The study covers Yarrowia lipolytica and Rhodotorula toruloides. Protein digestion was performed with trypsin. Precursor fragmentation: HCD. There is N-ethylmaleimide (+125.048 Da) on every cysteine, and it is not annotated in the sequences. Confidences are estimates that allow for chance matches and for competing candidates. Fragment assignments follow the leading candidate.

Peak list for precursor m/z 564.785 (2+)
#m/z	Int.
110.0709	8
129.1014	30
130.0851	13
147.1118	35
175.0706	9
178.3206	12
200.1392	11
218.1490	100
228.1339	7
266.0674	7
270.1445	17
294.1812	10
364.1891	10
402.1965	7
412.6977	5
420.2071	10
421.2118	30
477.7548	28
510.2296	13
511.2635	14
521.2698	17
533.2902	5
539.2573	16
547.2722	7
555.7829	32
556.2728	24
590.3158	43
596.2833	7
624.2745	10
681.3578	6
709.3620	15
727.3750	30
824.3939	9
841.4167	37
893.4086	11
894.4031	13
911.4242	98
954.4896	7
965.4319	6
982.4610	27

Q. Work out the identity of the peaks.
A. 218.1490 = y2, 911.4242 = b9, 590.3158 = y6, 841.4167 = y8, 147.1118 = y1, 555.7829 = precursor-18^2, 727.3750 = y7, 421.2118 = y8^2, 129.1014 = y1-18, 477.7548 = y9^2, 982.4610 = b10, 556.2728 = precursor-17^2, 521.2698 = y10^2, 270.1445 = b3-18, 539.2573 = b5, 709.3620 = b7, 511.2635 = a5, 894.4031 = b9-17, 130.0851 = y1-17, 893.4086 = b9-18, 200.1392 = y2-18, 364.1891 = y7^2, 420.2071 = y4, 824.3939 = y8-17, 175.0706 = b2, 110.0709 = imm(H), 402.1965 = b4, 596.2833 = b6, 954.4896 = y9, 228.1339 = int IN, 965.4319 = b10-17, 412.6977 = y8-17^2, 533.2902 = y5

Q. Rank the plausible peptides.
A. SSINHGLSDAK - 99%

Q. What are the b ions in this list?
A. b2, b4, b5, b6, b7, b9 and b10.

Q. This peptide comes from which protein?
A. Poly(A) polymerase (FGENESH: predicted gene_9.278, A0A0K3CPF2, Rhodotorula toruloides), residues 65 to 75; the same sequence is also encoded elsewhere (other genes: 2).

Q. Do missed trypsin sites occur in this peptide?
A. Missed cleavages: none.